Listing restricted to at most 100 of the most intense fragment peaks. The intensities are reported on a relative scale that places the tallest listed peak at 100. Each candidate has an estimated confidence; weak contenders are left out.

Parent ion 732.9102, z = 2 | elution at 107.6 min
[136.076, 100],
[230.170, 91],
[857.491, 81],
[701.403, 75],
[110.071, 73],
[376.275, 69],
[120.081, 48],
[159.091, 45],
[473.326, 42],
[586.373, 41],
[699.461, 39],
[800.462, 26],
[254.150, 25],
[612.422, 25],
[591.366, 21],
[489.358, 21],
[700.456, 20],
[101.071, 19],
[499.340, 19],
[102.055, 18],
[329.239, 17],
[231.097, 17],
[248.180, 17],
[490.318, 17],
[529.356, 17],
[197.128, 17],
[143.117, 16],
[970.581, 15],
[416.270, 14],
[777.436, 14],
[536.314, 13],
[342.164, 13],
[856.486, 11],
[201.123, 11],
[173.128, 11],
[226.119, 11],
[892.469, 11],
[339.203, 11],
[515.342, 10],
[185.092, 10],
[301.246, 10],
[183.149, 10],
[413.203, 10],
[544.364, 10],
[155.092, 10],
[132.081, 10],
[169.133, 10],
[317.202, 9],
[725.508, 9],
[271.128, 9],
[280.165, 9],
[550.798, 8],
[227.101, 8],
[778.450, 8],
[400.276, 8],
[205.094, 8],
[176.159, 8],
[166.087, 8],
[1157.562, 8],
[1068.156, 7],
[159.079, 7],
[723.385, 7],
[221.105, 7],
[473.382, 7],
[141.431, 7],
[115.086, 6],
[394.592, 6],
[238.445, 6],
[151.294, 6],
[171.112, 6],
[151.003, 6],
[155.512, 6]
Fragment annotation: [(166.087, "y_1 +F"), (317.202, "b_1 +[TMT6plex]-S"), (416.270, "b_2 +V"), (529.356, "b_3 +L"), (586.373, "b_4 +G"), (701.403, "b_5 +D"), (800.462, "b_6 +V"), (857.491, "b_7 +G"), (970.581, "b_8 +I"), (102.055, "Imm-E"), (120.081, "Imm-F"), (230.170, "intact tag")]
Proposed sequence: [TMT6plex]-SVLGDVGITEVF - confident, 99%
Modifications: a TMT 6/10/11-plex tag on the N-terminus
Calculated monoisotopic mass: 1463.8075 Da
Precursor mass error: -1.1 ppm
Explained intensity: 31%
Backbone bonds with an ion: 9 of 11
Termini: one end was not made by the enzyme
Order taken from the database: T9-V11

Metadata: Sample source (organism): Bos taurus. The sample: strain: Holstein; material: blood plasma. Proteins were cut into peptides with trypsin. Instrument of acquisition: Q Exactive Plus.